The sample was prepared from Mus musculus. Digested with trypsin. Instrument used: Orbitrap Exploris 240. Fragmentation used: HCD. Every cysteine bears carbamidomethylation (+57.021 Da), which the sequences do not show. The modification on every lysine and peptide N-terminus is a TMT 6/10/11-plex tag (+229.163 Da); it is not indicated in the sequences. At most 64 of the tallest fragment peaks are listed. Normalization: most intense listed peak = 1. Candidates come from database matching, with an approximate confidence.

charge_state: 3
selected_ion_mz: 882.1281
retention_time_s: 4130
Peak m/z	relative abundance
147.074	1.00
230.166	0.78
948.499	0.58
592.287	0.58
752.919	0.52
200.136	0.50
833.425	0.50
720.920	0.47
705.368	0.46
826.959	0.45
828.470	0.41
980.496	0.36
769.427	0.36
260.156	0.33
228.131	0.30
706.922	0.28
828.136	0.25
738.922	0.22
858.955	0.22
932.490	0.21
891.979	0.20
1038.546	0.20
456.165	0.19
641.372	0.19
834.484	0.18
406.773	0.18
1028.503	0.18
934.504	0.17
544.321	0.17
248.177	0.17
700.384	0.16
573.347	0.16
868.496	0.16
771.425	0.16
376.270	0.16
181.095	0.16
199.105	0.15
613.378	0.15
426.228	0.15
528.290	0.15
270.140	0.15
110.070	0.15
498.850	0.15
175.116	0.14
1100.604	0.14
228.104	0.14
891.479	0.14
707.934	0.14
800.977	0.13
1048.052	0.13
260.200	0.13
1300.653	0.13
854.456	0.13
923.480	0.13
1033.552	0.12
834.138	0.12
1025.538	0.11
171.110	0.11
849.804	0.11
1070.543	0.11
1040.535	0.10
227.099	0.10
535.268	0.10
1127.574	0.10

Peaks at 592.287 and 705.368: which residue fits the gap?
The observed gap, 113.081, agrees with the residue mass of leucine or isoleucine (L/I), 113.084.

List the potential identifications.
GTM[+15.9949]GLQVGASKPDENPTINLQ
Probability: 0.99
Not ruled out: -

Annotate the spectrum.
147.074 is y1, 228.131 is int. VGA, 230.166 is cleaved tag, 260.156 is y2, 426.228 is int. NPTI, 456.165 is int. PDEN, 528.290 is b4-CH4SO, 535.268 is b3, 573.347 is int. GASK, 592.287 is b4, 613.378 is int. ASKP, 641.372 is b5-CH4SO, 705.368 is b5, 752.919 is b11++, 769.427 is b6-CH4SO, 833.425 is b6, 858.955 is b13++, 868.496 is b7-CH4SO, 923.480 is b14++, 932.490 is b7, 980.496 is b15++, 1070.543 is b17-H2O++, 1127.574 is b18-NH3++

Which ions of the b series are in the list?
b3, b4, b5, b6, b7, b11, b13, b14 and b15.

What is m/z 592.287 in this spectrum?
Ion: b4. m/z: 592.287. Corresponds to the first 4 residues (GTMG), charge 1+.